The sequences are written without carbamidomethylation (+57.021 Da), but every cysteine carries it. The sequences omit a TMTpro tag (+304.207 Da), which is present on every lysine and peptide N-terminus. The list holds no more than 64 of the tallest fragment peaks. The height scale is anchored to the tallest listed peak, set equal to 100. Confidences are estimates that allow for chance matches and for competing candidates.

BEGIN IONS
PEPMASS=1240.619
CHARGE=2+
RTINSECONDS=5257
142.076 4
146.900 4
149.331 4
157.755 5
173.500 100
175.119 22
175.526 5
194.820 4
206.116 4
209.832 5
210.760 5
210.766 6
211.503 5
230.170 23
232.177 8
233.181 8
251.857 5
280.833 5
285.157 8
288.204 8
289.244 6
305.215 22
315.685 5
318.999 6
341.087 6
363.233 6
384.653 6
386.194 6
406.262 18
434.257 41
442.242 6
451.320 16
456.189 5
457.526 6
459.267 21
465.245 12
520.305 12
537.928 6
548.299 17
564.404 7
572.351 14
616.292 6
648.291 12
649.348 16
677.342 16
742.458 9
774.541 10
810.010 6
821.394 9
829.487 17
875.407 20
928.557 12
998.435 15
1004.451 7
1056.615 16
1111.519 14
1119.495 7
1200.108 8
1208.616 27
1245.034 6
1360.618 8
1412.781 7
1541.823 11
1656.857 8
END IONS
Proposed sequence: ENEM[Oxidation]DENLEQVSGIIGNLR - 99%
Mods: oxidation on M4
Explained intensity: 48%
Bond coverage: 14 of 18
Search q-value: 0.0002
Source protein: Synaptosomal-associated protein 25 (Snap25, P60881)
Residues: 143-161
Protein's organism: Rattus norvegicus
Precursor neutral mass: 2479.223 Da
Order not shown by the fragments: N7-E9, G13-I14, G16-N17
Matched peaks: y1 175.119; internal IGN 285.157; y2 288.204; cleaved tag 305.215; a1 406.262; b1 434.257; y4-NH3 442.242; y4 459.267; a2 520.305; b2 548.299; y5 572.351; a3 649.348; b3 677.342; y7 742.458; y8 829.487; b5-CH4SO 875.407; y9 928.557; b6-CH4SO 1004.451; y10 1056.615; precursor-CH4SO++ 1208.616; b9-CH4SO 1360.618; y13 1412.781; y14 1541.823; y15 1656.857

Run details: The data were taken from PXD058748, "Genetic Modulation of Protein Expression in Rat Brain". The sample was sourced from Rattus norvegicus. The enzyme used for digestion was trypsin. The instrument was Orbitrap Fusion, and the fragmentation method was HCD.